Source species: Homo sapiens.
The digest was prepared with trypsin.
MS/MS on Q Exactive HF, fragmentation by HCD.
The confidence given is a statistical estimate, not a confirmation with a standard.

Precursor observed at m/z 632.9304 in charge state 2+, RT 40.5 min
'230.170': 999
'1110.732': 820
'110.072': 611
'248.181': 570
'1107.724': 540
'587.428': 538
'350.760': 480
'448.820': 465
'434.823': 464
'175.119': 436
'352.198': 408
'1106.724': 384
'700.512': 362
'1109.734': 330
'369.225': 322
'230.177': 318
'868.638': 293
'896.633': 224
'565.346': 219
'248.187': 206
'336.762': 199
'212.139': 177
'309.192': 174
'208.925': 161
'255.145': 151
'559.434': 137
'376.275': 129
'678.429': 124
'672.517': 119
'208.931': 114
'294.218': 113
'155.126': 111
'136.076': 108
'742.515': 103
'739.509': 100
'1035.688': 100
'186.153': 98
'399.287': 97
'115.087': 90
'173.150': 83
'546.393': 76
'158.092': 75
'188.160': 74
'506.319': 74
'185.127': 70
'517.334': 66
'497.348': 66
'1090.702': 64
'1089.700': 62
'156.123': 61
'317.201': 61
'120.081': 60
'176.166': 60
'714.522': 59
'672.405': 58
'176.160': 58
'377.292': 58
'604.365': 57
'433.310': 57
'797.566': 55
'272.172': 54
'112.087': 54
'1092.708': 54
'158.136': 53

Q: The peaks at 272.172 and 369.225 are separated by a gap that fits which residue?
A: Observed 97.053, residue mass 97.053, matched to proline (P).

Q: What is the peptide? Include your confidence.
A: (tmt)-K(tmt)IPVPPR, 99%

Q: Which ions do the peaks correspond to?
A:
| m/z | ion |
|---|---|
| 112.09 | immonium R-NH3 |
| 158.09 | y1-NH3 |
| 175.12 | y1 |
| 230.17 | whole tag |
| 255.15 | y2-NH3 |
| 272.17 | y2 |
| 352.20 | y3-NH3 |
| 369.23 | y3 |
| 448.82 | b4++ |
| 497.35 | b5++ |
| 559.43 | a1 |
| 565.35 | y5 |
| 587.43 | b1 |
| 672.52 | a2 |
| 678.43 | y6 |
| 700.51 | b2 |
| 797.57 | b3 |
| 868.64 | a4 |
| 896.63 | b4 |